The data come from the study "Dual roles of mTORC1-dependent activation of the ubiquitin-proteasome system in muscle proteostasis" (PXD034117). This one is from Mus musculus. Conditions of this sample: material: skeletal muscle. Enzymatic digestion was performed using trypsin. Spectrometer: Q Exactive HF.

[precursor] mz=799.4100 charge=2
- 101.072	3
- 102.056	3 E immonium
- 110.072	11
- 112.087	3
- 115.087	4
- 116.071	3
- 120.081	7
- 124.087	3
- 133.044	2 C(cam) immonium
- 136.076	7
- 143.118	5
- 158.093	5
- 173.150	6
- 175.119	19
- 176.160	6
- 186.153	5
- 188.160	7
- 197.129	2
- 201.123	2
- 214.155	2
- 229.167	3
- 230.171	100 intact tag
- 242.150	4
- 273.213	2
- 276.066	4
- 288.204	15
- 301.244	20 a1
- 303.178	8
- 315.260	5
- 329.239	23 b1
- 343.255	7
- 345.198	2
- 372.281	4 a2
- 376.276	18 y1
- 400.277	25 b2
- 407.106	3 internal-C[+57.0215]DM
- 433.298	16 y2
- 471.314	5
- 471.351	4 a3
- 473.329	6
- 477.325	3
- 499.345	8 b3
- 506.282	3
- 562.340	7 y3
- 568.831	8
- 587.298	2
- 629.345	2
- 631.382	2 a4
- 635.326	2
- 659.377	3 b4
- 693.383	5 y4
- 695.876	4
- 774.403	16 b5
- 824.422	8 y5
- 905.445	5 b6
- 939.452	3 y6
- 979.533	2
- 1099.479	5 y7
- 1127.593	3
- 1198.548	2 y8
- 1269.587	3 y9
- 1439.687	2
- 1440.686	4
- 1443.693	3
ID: [+229.1629]-VAVC[+57.0215]DMMEGK[+229.1629]
Confidence in the match: 90%
Modifications: a TMT 6/10/11-plex tag on the N-terminus, carbamidomethylation on C4 and a TMT 6/10/11-plex tag on K10 | Elemental formula: C61[13C]8H118N14[15N]2O20S3 | Theoretical neutral mass: 1596.8080 Da | Share of listed intensity explained: 59% | Bond coverage: 9 of 9 | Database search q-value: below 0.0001 | Protein: Ubiquitin-conjugating enzyme E2 Z (Ube2z, Q3UE37) | Residues: 253-262 | Residues whose order the peaks leave open: none